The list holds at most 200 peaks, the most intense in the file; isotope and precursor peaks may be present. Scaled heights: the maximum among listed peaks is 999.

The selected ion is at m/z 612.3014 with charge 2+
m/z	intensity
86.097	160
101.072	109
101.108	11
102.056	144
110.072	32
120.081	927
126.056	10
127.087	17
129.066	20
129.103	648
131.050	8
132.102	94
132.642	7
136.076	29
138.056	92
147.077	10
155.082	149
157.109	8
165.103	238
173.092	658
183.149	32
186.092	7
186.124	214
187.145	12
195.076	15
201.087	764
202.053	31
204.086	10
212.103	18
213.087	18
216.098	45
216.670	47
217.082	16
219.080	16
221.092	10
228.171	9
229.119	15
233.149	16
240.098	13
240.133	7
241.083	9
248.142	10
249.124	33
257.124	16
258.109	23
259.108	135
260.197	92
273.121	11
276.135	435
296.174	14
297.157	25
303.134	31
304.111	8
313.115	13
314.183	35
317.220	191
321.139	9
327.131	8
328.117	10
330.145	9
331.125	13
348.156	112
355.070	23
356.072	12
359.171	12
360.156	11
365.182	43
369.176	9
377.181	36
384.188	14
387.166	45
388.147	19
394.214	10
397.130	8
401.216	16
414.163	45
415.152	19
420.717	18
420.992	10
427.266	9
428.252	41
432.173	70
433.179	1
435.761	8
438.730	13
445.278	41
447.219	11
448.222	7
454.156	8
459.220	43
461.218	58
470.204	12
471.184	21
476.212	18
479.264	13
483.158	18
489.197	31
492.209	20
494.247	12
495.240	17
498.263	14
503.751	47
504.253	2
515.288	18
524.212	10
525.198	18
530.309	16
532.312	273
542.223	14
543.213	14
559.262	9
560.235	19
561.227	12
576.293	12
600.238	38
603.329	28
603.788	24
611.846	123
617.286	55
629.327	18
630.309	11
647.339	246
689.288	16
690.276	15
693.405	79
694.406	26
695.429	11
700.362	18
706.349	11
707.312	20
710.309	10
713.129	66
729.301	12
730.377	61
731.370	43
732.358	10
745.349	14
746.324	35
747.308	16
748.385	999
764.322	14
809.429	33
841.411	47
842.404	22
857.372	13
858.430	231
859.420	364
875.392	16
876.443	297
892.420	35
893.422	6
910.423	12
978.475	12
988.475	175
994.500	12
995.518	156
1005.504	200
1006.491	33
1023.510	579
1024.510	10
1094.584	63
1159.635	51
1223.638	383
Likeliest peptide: AEFQTDSQGKI (near certain)
Modified residues: none
Intensity explained: 65%
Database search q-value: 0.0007
Neutral mass: 1222.588 Da
Peak identities:
| m/z | ion |
|---|---|
| 748.385 | y7 |
| 120.081 | Imm-F |
| 201.087 | b2 |
| 173.092 | a2 |
| 1023.510 | y9 |
| 276.135 | FQ internal |
| 859.420 | y8-NH3 |
| 876.443 | y8 |
| 532.312 | y5 |
| 647.339 | y6 |
| 858.430 | y8-H2O |
| 186.124 | GK internal |
| 1005.504 | y9-H2O |
| 317.220 | y3 |
| 86.097 | Imm-L/I |
| 102.056 | Imm-E |
| 348.156 | b3 |
| 101.072 | Imm-Q |
| 132.102 | y1 |
| 260.197 | y2 |
| 432.173 | QTDS internal |
| 730.377 | y7-H2O |
| 503.751 | y9-NH3^2 |
| 216.098 | SQ internal |
| 428.252 | y4-NH3 |
| 445.278 | y4 |
| 377.181 | FQT internal |
| 314.183 | QGK internal |
| 1006.491 | y9-NH3 |
| 603.788 | p-NH3^2 |
| 492.209 | FQTD internal |
| 388.147 | DSQG internal |
| 560.235 | b5-NH3 |
| 629.327 | y6-H2O |
| 476.212 | b4 |
| 515.288 | y5-NH3 |
| 217.082 | TD internal |
| 401.216 | SQGK internal |
| 313.115 | DSQ-H2O internal |
| 438.730 | y8^2 |
| 331.125 | DSQ internal |
| 359.171 | FQT-H2O internal |
| 273.121 | SQG internal |
| 101.108 | Imm-K |
| 630.309 | y6-NH3 |
| 248.142 | FQ-CO internal |
| 1024.510 | y9 isotope |
| 427.266 | y4-H2O |
| 330.145 | b3-H2O |
| 448.222 | a4 |
| 504.253 | y9-NH3^2 isotope |
| 433.179 | QTDS internal isotope |

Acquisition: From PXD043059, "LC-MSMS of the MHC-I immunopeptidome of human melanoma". The sample was obtained from Homo sapiens. Conditions of this sample: extract: MHC class I immunoprecipitated peptides. The peptides were measured without protease digestion. Acquired on orbitrap.